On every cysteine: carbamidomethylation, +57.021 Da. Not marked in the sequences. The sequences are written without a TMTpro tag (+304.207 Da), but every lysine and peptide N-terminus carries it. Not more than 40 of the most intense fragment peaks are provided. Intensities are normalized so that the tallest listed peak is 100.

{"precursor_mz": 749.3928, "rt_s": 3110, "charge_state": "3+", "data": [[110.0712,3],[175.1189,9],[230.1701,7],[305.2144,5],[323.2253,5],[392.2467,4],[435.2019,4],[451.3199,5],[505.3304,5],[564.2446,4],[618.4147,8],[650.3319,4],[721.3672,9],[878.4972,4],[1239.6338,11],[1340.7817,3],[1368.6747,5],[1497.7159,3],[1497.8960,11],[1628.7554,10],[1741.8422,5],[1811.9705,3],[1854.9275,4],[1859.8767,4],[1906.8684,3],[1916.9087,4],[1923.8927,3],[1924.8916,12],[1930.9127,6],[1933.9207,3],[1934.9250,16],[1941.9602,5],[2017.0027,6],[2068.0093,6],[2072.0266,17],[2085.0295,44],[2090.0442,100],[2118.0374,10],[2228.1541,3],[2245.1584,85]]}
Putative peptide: SLIMEENKEEMER (99%)
Calculated monoisotopic mass: 2245.1579 Da; Precursor mass error: -0.6 ppm; Cleavages seen: 9 of 12; Precursor neutral mass: 2245.157 Da; Order taken from the database: N7-E9, M11-E12
Interpreted peaks: 175.1189: y1 +R; 435.2019: y3 +ME; 564.2446: y4 +E; 1239.6338: y7 +NKE; 1368.6747: y8 +E; 1497.7159: y9 +E; 1628.7554: y10 +M; 1741.8422: y11 +I; 1854.9275: y12 +L; 392.2467: b1 +S; 505.3304: b2 +L; 618.4147: b3 +I; 878.4972: b5 +ME; 1811.9705: b10; 305.2144: whole tag

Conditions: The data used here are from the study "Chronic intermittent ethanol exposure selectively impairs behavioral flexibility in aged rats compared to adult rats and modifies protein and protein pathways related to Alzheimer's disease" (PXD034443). The sample was obtained from Rattus norvegicus. Sample conditions: material: hippocampus; time: young adult (8 weeks old at start); tmt mix: ethanol gavage and water gavage rats; fraction: 20. Digestion: trypsin. The instrument used was Q Exactive HF.